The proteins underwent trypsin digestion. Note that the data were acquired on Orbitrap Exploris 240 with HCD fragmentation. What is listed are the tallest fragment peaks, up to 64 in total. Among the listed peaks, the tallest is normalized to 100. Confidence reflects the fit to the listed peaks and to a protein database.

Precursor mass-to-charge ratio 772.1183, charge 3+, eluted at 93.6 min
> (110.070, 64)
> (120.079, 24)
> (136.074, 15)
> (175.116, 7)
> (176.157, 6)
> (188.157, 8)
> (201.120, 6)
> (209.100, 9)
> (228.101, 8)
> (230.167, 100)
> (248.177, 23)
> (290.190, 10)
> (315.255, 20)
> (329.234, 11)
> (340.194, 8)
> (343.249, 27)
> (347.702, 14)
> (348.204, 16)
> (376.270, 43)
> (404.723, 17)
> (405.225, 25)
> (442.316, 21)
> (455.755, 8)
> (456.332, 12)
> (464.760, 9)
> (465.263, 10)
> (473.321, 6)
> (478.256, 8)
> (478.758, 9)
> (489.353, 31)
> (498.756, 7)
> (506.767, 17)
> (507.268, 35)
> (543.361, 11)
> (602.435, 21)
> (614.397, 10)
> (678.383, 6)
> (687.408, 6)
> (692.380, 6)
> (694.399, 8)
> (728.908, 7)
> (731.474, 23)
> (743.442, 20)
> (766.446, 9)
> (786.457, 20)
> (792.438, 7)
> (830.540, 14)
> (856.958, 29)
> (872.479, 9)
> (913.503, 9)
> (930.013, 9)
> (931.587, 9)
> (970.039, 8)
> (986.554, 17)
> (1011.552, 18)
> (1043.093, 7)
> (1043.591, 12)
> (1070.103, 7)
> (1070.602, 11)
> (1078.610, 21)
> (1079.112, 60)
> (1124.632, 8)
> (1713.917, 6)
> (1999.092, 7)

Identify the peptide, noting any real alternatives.
(+229.16)-LLSAEERINQTVEILK(+229.16), probability 0.99

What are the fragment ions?
230.167 (tag ion), 315.255 (a1), 343.249 (b1), 376.270 (y1), 456.332 (b2), 489.353 (y2), 543.361 (b3), 602.435 (y3), 614.397 (b4), 692.380 (b10^2), 731.474 (y4), 743.442 (b5), 766.446 (prec-17^3), 786.457 (y11^2), 792.438 (b12^2), 830.540 (y5), 856.958 (b13^2), 872.479 (b6), 913.503 (b14^2), 930.013 (y14^2), 931.587 (y6), 970.039 (b15^2), 986.554 (y15^2), 1011.552 (b7-17), 1124.632 (b8-17)

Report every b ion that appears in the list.
b1, b2, b3, b4, b5, b6, b10, b12, b13, b14 and b15.